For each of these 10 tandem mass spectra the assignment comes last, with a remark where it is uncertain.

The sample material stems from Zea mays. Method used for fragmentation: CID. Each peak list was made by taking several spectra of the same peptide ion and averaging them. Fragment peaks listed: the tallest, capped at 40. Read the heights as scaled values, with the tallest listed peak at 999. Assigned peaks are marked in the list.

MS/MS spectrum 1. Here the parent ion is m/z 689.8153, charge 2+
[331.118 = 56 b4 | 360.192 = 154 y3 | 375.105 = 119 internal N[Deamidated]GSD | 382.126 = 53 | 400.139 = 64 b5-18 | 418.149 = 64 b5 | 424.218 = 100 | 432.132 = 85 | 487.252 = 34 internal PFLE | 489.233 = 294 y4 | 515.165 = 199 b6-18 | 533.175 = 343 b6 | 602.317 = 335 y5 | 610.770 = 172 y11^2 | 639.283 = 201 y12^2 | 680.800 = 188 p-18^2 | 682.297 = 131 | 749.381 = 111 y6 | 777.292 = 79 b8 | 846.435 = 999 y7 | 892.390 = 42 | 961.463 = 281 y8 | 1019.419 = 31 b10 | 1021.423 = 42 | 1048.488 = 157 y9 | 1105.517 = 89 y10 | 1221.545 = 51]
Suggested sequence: TGN[Deamidated]GSDPFLEANR (confidence 99%)

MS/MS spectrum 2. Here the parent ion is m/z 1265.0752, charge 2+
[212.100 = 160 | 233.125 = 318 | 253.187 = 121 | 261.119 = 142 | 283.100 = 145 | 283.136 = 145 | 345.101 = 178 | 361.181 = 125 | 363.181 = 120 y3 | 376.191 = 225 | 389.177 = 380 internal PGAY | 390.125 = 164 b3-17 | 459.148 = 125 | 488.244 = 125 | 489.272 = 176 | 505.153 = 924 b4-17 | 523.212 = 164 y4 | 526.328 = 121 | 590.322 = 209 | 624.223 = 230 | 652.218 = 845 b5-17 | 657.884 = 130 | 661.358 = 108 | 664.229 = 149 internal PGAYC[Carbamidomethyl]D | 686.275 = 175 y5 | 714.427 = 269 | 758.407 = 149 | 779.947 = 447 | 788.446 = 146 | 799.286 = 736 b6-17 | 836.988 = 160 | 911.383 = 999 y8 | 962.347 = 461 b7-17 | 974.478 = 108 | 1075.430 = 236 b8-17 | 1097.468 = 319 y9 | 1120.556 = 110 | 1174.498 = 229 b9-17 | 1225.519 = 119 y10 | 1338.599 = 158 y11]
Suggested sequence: QDYDFFYLVLQWPGAYC[Carbamidomethyl]DTK (confidence 90%)

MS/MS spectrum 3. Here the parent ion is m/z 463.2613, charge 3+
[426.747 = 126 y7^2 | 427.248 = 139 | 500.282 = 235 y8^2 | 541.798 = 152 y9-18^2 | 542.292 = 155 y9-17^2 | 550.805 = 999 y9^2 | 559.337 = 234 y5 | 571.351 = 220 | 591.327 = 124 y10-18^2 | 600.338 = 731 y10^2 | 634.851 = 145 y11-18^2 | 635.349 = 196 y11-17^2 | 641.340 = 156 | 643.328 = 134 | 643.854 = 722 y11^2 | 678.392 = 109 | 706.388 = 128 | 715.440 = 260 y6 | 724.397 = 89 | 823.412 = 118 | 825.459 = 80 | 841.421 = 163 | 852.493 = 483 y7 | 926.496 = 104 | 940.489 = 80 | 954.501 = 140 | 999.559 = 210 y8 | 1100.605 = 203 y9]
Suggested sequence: TSVTFHRPTTLK (confidence 99%)

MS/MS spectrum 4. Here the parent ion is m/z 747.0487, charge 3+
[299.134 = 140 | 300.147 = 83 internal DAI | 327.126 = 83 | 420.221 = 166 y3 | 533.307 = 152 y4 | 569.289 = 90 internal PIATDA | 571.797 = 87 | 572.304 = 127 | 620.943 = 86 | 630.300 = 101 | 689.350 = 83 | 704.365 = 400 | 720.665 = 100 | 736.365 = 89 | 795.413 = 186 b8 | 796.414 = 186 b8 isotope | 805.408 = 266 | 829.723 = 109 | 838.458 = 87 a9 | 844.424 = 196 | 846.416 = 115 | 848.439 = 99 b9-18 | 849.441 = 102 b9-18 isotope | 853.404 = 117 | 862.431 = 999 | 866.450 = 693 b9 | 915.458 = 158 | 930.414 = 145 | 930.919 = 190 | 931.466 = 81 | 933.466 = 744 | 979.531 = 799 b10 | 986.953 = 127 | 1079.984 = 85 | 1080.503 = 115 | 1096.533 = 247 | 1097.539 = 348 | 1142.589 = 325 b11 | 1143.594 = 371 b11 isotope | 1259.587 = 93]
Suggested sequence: SPLPIATDAIYYAGTGN[Deamidated]LLC[Carbamidomethyl]K (confidence 90%)

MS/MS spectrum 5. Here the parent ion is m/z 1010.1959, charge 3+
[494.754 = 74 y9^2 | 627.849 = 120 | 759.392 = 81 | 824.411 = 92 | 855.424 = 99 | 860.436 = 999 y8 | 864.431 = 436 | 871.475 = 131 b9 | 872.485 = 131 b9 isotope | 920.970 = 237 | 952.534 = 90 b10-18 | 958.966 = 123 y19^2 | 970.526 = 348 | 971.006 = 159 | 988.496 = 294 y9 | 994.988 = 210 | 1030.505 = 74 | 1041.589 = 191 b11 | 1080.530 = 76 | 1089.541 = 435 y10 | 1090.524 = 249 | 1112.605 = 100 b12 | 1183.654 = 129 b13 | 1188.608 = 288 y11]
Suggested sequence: SIGTTANLLVAAAAGAC[Carbamidomethyl]NAIVTQPLDTATSR (confidence 90%)

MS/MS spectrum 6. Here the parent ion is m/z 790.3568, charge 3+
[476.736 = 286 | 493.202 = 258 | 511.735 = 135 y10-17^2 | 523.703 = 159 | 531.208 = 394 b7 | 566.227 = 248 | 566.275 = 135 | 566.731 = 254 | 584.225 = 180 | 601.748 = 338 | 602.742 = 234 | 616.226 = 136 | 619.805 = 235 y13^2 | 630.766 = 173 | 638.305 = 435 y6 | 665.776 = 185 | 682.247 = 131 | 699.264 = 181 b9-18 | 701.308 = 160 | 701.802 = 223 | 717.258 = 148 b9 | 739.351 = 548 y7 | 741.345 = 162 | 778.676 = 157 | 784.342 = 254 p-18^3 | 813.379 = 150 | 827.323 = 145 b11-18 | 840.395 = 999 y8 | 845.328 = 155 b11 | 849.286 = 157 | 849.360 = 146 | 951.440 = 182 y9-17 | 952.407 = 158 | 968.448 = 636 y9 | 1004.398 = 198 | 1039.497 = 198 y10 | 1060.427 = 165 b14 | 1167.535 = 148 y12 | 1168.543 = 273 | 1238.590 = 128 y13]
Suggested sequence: SGGGGSQGEGASAGAAGAAQTTSSSTTR (confidence 90%)

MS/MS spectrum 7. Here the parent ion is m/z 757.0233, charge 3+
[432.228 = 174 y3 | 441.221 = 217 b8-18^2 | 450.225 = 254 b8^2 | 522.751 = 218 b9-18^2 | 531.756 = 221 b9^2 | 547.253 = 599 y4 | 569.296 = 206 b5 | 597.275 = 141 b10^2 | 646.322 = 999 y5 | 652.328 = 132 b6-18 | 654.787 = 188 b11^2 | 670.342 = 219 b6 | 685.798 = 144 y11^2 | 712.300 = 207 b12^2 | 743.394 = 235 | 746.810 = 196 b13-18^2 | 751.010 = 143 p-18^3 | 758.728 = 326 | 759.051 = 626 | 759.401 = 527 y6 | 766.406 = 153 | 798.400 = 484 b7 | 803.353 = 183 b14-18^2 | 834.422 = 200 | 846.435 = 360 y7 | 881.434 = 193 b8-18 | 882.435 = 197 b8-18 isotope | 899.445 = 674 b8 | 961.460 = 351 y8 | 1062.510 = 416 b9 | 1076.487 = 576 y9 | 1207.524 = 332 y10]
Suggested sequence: RPVDTTQTYMDDSLVDWAR (confidence 99%)

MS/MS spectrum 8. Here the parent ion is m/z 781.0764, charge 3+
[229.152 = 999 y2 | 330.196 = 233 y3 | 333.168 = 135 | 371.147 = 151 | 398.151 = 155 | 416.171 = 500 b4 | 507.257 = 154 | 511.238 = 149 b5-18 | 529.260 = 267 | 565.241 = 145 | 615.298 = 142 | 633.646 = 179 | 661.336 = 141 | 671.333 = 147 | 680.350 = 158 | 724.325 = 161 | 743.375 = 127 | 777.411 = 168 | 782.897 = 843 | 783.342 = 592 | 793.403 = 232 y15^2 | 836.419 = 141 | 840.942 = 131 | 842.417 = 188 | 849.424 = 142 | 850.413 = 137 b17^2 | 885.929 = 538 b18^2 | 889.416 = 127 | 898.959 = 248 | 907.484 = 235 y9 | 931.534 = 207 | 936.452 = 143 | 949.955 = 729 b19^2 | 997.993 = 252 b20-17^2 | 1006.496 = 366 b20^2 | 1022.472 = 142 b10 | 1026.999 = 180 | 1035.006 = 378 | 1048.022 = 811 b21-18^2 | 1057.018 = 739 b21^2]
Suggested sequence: TNEAIVGAHEIAVEAGHAQLTPL (confidence 90%)

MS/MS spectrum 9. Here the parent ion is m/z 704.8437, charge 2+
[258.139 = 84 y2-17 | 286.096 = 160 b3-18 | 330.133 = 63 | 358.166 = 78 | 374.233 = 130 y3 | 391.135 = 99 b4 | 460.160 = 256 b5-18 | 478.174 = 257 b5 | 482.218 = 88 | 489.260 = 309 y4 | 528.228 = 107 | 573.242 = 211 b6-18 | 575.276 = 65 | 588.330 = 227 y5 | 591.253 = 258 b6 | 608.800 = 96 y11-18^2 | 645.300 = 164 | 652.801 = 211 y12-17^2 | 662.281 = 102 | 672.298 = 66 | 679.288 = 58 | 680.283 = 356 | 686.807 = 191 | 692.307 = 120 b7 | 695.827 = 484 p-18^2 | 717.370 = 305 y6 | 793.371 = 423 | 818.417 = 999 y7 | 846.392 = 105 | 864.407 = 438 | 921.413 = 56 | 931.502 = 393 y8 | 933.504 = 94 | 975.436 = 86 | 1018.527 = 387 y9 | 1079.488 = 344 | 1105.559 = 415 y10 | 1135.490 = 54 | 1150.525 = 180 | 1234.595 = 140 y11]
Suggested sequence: SSESSLTEVDVQK (confidence 99%)

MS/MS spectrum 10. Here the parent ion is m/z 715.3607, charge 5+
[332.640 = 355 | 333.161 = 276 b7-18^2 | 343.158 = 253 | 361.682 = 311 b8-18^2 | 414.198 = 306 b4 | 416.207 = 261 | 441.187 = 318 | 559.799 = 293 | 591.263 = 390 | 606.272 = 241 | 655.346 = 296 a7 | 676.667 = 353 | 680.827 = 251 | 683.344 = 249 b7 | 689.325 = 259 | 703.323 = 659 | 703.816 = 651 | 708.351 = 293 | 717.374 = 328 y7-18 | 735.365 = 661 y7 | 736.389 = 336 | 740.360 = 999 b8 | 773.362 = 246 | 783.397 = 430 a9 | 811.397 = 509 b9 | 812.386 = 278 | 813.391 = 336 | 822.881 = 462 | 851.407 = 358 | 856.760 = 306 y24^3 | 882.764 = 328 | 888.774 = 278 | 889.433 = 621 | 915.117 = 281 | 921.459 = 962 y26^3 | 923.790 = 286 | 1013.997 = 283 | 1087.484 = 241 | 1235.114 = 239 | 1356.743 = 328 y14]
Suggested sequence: RGEAPATGAPPTPQ[Deamidated]AHHQHHHPAAPTIAVSDSSLK (confidence 30%); alternatively RGEAPATGAPPTPQAHHQ[Deamidated]HHHPAAPTIAVSDSSLK (confidence 30%); alternatively another sequence or form (confidence 40%)
These differ only in where the modification sits.